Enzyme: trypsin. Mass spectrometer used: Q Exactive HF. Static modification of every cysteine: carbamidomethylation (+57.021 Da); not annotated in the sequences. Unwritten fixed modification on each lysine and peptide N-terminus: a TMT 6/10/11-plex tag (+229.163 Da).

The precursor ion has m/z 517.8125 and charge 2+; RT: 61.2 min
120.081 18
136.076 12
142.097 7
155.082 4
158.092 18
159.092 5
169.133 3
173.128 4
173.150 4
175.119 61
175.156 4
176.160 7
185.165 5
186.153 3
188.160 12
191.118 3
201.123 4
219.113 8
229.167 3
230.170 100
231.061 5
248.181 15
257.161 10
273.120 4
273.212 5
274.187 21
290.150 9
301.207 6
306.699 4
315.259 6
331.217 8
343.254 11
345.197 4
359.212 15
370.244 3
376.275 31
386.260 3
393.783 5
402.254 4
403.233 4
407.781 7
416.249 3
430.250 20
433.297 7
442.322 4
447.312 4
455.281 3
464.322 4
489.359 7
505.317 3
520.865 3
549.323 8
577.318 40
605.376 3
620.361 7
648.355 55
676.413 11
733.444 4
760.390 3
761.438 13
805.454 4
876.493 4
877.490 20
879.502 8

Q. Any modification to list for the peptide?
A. No, nothing to report.

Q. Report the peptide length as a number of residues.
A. Residue count: 7.

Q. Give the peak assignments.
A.
175.119	y1+ +R
274.187	y2+ +V
605.376	y5+ +FAL
676.413	y6+ +A
359.212	b1+ +E
430.250	b2+ +A
577.318	b3+ +F
648.355	b4+ +A
761.438	b5+ +L
158.092	y1-NH3+
257.161	y2-NH3+
370.244	y3-NH3+
331.217	a1+
402.254	a2+
549.323	a3+
620.361	a4+
733.444	a5+
191.118	internal-AF-CO
219.113	internal-AF
290.150	internal-AFA
403.233	internal-AFAL
120.081	imm. F
230.170	tag ion

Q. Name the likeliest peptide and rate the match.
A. {"EAFALVR": "99%"}